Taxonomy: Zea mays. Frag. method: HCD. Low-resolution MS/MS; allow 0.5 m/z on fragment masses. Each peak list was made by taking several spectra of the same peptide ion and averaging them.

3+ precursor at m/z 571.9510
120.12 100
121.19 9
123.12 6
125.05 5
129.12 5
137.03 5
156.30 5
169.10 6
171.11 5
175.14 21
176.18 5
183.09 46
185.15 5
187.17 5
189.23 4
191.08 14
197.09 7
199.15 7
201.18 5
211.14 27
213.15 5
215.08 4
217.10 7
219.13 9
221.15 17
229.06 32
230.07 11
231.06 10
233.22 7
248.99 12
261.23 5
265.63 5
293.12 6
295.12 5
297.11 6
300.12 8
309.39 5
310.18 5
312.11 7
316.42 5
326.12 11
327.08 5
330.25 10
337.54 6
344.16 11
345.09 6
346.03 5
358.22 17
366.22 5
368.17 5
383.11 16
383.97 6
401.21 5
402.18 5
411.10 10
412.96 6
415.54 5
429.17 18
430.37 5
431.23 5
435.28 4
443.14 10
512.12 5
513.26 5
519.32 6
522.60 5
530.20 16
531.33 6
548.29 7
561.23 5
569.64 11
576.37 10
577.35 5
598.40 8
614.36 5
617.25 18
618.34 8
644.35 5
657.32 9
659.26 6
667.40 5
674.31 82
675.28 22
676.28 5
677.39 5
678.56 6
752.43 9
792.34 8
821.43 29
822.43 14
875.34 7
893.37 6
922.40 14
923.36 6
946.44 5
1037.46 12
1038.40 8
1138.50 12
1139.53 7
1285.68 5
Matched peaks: 175.14 is y1 +R, 312.11 is y2 +H, 383.11 is y3 +A, 530.20 is y4 +F, 265.63 is y4²⁺, 617.25 is y5 +S, 674.31 is y6 +G, 821.43 is y7 +F, 411.10 is y7²⁺, 922.40 is y8 +T, 1037.46 is y9 +D, 519.32 is y9²⁺, 1138.50 is y10 +T, 569.64 is y10²⁺, 1285.68 is y11 +F, 752.43 is y13²⁺ +FA, 211.14 is b2 +PL, 358.22 is b3 +F, 429.17 is b4 +A, 576.37 is b5 +F, 792.34 is b7 +TD, 893.37 is b8 +T, 295.12 is y2-NH3, 183.09 is a2, 330.25 is a3, 657.32 is y6-NH3 or b12-H2O²⁺, 120.12 is imm. F, 430.37 is b4 13C, 531.33 is y4 13C, 577.35 is b5 13C, 618.34 is y5 13C, 675.28 is y6 13C, 822.43 is y7 13C, 923.36 is y8 13C, 1038.40 is y9 13C, 1139.53 is y10 13C
Top candidate: PLFAFTDTFGSFAHR (confidence 99%)
Modified residues: none; Calculated mass: 1712.8311 Da; Bond coverage: 13 of 14; Order not fixed by the main ion series: P1-L2